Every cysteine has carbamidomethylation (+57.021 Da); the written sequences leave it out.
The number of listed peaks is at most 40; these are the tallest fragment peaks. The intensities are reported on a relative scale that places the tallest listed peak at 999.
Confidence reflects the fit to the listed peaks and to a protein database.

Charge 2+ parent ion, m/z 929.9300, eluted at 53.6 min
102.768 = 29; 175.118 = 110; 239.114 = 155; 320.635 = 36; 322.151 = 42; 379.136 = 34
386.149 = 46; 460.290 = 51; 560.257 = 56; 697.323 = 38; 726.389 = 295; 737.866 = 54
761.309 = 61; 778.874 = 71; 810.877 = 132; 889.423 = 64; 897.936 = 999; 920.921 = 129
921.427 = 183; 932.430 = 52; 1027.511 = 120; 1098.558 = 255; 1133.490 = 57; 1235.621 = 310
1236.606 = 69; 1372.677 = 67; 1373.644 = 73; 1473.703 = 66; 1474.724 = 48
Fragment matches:
mz,ion
175.118,y1
460.290,y4
726.389,y6
1027.511,y9
1098.558,y10
1235.621,y11
1372.677,y12
1473.703,y13
810.877,y14^2
239.114,b2
386.149,b3
761.309,b6
1133.490,b10
322.151,b3-CH4SO
560.257,b5-CH4SO
897.936,precursor-CH4SO^2
920.921,precursor-H2O^2
921.427,precursor-NH3^2
Proposed peptide: THM[Oxidation]THHAVSDHEATLR (90%)
Modifications: oxidation on M3
Monoisotopic mass: 1857.8540 Da
Explained intensity: 85%
Bond coverage: 9 of 15
Observed mass: 1857.845 Da
Order taken from the database: T1-H2, V8-D10, H11-E12, A13-L15

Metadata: Derived from Homo sapiens. Sample conditions: material: formalin-fixed paraffin-embedded tumor tissue; clinical group: diffuse large B-cell lymphoma; mixed: patient tumor and super-SILAC cell line standard; extract: tryptic peptides, strong anion exchange fractionation. How were the ions fragmented? By HCD.